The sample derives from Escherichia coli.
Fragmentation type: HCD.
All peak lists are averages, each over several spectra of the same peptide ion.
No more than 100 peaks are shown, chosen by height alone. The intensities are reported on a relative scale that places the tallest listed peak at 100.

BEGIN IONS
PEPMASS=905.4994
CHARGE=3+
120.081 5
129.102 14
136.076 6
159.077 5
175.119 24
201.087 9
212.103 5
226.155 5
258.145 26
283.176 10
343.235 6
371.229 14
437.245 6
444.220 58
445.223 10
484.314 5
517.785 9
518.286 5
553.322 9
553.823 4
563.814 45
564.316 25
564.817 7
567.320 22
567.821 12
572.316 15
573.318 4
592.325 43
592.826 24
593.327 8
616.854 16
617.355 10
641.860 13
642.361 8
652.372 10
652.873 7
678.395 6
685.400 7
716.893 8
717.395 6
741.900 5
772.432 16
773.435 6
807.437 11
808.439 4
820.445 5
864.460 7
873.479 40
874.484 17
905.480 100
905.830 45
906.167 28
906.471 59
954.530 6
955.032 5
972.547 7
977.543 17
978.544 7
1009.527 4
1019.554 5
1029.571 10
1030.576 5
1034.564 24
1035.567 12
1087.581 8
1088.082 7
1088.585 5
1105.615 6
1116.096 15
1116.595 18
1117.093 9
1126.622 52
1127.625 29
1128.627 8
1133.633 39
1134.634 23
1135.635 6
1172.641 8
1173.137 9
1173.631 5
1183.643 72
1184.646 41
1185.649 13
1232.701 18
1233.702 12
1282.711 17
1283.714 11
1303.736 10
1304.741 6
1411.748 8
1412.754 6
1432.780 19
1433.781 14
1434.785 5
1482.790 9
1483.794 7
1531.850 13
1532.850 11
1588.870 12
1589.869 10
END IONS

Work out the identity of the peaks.
y1 +R	175.119
y4 +PGD	444.220
y5 +K	572.316
y6 +L	685.400
y7 +S	772.432
y8 +T	873.479
y8²⁺	437.245
y9 +V	972.547
y10 +G	1029.571
y11 +P	1126.622
y11²⁺	563.814
y12 +G	1183.643
y12²⁺	592.325
y13 +V	1282.711
y13²⁺	641.860
y14 +E	1411.748
y15 +A	1482.790
y15²⁺	741.900
y20²⁺	954.530
y22²⁺ +HE	1087.581
y23²⁺ +G	1116.096
y24²⁺ +L	1172.641
b2 +TG	159.077
b3 +V	258.145
b4 +I	371.229
b5 +L	484.314
b7 +GH	678.395
b8 +E	807.437
b9 +G	864.460
b10 +I	977.543
b11 +G	1034.564
b11²⁺	517.785
b12 +V	1133.633
b12²⁺	567.320
b13 +V	1232.701
b13²⁺	616.854
b14 +A	1303.736
b14²⁺	652.372
b15 +E	1432.780
b15²⁺	716.893
b16 +V	1531.850
b17 +G	1588.870
a4	343.235
int AE	201.087
int GPG	212.103
int KP	226.155
int KPG	283.176
y4+i	445.223
b11²⁺+i	518.286
y11²⁺+i	564.316
y11²⁺+2i	564.817
b12²⁺+i	567.821
y5+i	573.318
y12²⁺+i	592.826
y12²⁺+2i	593.327
b13²⁺+i	617.355
y13²⁺+i	642.361
b14²⁺+i	652.873
b15²⁺+i	717.395
y7+i	773.435
b8+i	808.439
y8+i	874.484
y20²⁺+i	955.032
b10+i	978.544
y10+i	1030.576
b11+i	1035.567
y22²⁺+i	1088.082
y22²⁺+2i	1088.585
y23²⁺+i	1116.595
y23²⁺+2i	1117.093
y11+i	1127.625
y11+2i	1128.627
b12+i	1134.634
b12+2i	1135.635
y24²⁺+i	1173.137
y24²⁺+2i	1173.631
y12+i	1184.646
y12+2i	1185.649
b13+i	1233.702
y13+i	1283.714
b14+i	1304.741
y14+i	1412.754
b15+i	1433.781
b15+2i	1434.785
y15+i	1483.794
b16+i	1532.850
b17+i	1589.869

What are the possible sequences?
TGVILGHEGIGVVAEVGPGVTSLKPGDR, 99%